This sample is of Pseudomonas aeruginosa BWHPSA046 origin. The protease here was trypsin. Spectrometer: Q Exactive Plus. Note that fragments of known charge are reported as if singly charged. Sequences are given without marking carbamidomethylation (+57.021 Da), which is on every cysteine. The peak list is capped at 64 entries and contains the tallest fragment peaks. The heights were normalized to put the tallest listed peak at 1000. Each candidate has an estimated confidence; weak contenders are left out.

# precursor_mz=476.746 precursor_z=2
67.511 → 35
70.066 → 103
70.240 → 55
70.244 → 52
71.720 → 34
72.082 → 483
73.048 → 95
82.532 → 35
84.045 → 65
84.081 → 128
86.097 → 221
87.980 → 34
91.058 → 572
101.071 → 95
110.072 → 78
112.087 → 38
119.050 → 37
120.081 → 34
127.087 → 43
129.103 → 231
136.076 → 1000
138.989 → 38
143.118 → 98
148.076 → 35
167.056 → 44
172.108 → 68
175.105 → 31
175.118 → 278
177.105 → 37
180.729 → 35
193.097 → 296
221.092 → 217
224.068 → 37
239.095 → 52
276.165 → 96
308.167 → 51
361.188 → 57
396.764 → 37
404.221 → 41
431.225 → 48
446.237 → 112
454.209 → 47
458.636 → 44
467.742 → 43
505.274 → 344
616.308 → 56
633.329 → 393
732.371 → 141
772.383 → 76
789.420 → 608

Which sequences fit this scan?
YGVQTQTR - 99%

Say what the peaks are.
mz,ion
136.076,Y immonium
789.420,y7
72.082,V immonium
633.329,y5
505.274,y4
193.097,a2
175.118,y1
221.092,b2
276.165,y2
101.071,Q immonium
772.383,y7-NH3
84.045,Q-NH3 immonium
616.308,y5-NH3
308.167,y5-H2O++
467.742,precursor-H2O++
404.221,y3
112.087,R-NH3 immonium